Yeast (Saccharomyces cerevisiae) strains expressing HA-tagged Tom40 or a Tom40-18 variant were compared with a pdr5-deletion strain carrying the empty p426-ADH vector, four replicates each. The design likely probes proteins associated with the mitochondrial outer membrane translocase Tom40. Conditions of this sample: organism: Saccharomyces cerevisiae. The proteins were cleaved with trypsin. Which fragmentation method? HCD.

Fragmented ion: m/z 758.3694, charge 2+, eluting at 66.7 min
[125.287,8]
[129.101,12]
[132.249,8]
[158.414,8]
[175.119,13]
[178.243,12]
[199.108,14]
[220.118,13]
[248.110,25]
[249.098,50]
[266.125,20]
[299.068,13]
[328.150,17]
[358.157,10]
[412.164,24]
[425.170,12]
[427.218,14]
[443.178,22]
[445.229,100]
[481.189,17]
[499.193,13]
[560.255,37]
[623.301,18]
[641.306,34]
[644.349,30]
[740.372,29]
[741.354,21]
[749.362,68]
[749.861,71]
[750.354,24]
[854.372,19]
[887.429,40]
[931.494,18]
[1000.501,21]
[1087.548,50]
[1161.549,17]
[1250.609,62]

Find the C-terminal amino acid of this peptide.
R, arginine.

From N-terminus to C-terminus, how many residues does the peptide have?
It contains 12 residues.

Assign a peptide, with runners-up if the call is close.
QHYSLQDLQNNR
Certainty: confident

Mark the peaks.
749.861 is precursor-NH3++; 749.362 is precursor-H2O++; 1250.609 is y10; 249.098 is b2-NH3; 1087.548 is y9; 887.429 is y7; 644.349 is y5; 248.110 is b2-H2O; 412.164 is b3-NH3; 741.354 is y6-H2O; 266.125 is b2; 854.372 is b7-H2O; 175.119 is y1; 499.193 is b4-NH3

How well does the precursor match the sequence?
The m/z calculates to 758.3686, so the error is +1.1 ppm.

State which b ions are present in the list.
b2.

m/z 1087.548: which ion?
The signal at m/z 1087.548 is annotated y9: the last 9 residues (SLQDLQNNR), charge 1+.

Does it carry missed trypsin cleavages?
No missed cleavages.